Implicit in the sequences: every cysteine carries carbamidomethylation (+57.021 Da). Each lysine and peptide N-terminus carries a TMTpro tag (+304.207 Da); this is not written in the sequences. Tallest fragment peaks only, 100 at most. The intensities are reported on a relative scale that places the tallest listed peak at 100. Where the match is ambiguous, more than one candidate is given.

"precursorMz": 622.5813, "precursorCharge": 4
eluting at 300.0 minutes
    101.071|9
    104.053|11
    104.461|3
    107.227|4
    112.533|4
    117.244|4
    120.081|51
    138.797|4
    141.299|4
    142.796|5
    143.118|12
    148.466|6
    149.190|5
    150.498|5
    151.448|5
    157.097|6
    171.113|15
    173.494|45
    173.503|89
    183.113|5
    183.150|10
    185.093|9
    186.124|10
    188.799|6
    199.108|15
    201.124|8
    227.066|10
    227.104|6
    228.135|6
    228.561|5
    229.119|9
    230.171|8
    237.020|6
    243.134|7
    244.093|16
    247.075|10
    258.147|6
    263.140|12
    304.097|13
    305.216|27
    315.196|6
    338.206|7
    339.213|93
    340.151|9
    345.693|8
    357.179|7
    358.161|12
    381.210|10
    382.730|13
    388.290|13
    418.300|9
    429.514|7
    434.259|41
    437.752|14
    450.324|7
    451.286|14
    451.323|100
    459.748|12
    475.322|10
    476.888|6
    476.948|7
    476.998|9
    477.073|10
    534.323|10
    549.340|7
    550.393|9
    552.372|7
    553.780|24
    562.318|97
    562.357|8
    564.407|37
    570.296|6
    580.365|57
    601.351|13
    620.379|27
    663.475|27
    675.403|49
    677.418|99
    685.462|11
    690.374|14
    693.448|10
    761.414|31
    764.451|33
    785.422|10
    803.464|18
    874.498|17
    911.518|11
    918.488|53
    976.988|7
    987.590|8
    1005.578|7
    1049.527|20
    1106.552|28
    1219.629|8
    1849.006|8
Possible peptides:
1) EQLQDMGLEDLFSPEK (0.99)
PTMs: only the fixed ones
Calculated monoisotopic mass: 2486.2860 Da
Share of listed intensity explained: 59%
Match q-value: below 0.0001
Organism: Bos taurus
Neutral mass: 2486.296 Da
Residues the ladder does not order: E9-L11
Interpreted peaks: 451.323 is y1; 580.365 is y2; 677.418 is y3; 339.213 is y3^2+; 764.451 is y4; 382.730 is y4^2+; 911.518 is y5; 785.422 is y11^2+; 434.259 is b1; 562.318 is b2; 675.403 is b3; 803.464 is b4; 918.488 is b5; 1049.527 is b6; 1106.552 is b7; 1219.629 is b8; 562.357 is y2-18; 534.323 is a2; 143.118 is internal-GL-28; 157.097 is internal-SP-28; 171.113 is internal-GL; 185.093 is internal-SP; 199.108 is internal-PE-28; 201.124 is internal-DL-28; 227.104 is internal-PE; 229.119 is internal-DL; 243.134 is internal-LE; 244.093 is internal-QD; 247.075 is internal-DM; 304.097 is internal-DMG; 340.151 is internal-LED-18; 357.179 is internal-LQD; 358.161 is internal-LED; 101.071 is imm(Q); 104.053 is imm(M); 120.081 is imm(F); 305.216 is intact tag

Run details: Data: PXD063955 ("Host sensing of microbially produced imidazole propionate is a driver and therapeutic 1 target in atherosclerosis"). The sample was taken from Mus musculus. The digesting enzyme was trypsin. The instrument in this experiment was Orbitrap Fusion; ions were fragmented by HCD.